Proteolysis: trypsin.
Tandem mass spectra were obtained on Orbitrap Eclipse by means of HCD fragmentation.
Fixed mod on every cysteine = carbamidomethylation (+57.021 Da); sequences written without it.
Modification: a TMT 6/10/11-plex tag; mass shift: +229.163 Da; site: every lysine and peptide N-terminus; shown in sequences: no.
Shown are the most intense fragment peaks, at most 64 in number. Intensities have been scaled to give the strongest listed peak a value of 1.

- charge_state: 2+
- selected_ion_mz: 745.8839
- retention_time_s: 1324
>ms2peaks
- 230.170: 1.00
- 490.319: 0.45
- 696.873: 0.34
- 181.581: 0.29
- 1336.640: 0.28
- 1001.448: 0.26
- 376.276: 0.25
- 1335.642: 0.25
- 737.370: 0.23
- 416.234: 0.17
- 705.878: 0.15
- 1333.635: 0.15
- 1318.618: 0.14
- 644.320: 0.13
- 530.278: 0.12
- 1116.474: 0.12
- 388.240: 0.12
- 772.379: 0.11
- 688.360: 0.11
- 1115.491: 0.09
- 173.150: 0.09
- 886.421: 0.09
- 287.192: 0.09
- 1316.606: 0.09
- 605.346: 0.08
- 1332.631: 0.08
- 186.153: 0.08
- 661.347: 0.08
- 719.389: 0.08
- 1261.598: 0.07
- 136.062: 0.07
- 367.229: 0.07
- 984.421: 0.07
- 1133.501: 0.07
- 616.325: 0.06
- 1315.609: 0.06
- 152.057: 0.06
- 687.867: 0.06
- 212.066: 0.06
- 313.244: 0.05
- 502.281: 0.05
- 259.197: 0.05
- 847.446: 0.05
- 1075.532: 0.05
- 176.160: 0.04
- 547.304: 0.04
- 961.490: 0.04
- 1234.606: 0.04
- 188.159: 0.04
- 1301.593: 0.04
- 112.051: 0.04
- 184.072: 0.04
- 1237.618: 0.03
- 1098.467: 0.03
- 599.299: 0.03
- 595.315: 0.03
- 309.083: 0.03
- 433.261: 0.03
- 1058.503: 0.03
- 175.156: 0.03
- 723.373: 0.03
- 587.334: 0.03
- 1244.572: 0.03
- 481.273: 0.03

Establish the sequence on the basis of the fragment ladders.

Precursor: m/z 745.8839; charge: 2+; neutral mass: 1489.753 Da.

y series, C-terminal residue first, counted from water plus a proton (19.018):
y1 376.276: +357.258 = K(+229.16)
y2 490.319: +114.043 = N
y3 605.346: +115.027 = D
y4 719.389: +114.043 = N
y5 847.446: +128.057 = Q
y6 961.490: +114.044 = N
y7 1075.532: +114.042 = N
How far from the last y ion to MH+? 415.23 = perhaps W, or A + D, or E + G, after taking off the terminal +229.16 (order unknown)

b-ion series, N-terminus onward, starting at 1.007 (a proton):
b1 287.192: +286.185 = G with the terminal +229.16
b2 416.234: +129.042 = E
b3 530.278: +114.044 = N
b4 644.320: +114.042 = N
b5 772.379: +128.059 = Q
b6 886.421: +114.042 = N
b7 1001.448: +115.027 = D
b8 1115.491: +114.043 = N
Delta mass, final b ion to full peptide (MH+ minus water): 357.26 = K(+229.16)

The spectrum is assigned to GENNQNDNK, calculated mass 1489.753 Da.

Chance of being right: 99%
Fragment matches:
230.170 → cleaved tag
259.197 → a1
287.192 → b1
376.276 → y1
388.240 → a2
416.234 → b2
490.319 → y2
502.281 → a3
530.278 → b3
587.334 → y3-H2O
605.346 → y3
616.325 → a4
644.320 → b4
719.389 → y4
737.370 → prec-NH3++
772.379 → b5
847.446 → y5
886.421 → b6
961.490 → y6
984.421 → b7-NH3
1001.448 → b7
1058.503 → y7-NH3
1075.532 → y7
1098.467 → b8-NH3
1115.491 → b8